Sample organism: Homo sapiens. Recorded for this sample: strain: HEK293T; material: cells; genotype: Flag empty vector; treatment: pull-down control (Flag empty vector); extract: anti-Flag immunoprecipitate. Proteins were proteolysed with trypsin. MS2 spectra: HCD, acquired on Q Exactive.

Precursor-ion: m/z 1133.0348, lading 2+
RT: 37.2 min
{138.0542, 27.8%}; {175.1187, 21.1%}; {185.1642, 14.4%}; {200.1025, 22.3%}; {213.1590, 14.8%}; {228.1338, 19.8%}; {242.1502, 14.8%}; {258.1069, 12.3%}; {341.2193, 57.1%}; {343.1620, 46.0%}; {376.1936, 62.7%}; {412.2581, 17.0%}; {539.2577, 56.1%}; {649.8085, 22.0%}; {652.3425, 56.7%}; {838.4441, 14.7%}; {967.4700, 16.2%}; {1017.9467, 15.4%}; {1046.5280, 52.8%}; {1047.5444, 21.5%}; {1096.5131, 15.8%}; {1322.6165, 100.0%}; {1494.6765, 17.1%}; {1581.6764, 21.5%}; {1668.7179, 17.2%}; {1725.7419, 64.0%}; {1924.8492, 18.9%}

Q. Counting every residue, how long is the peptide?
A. Number of residues: 20.

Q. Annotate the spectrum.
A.
175.1187 → y1
185.1642 → a2
200.1025 → internal QA
213.1590 → b2
242.1502 → internal LQ
341.2193 → b3
376.1936 → y3
412.2581 → b4
539.2577 → y4
652.3425 → y5
838.4441 → y7
967.4700 → y8
1017.9467 → y18-H2O++
1096.5131 → y9
1322.6165 → y11
1494.6765 → y12
1581.6764 → y13
1668.7179 → y14
1725.7419 → y15
1924.8492 → y17

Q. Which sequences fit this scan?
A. VLQAQGSSD[Carbamidomethyl]PEEESVLYSNR
Confidence: fairly high
Alternatives: nothing close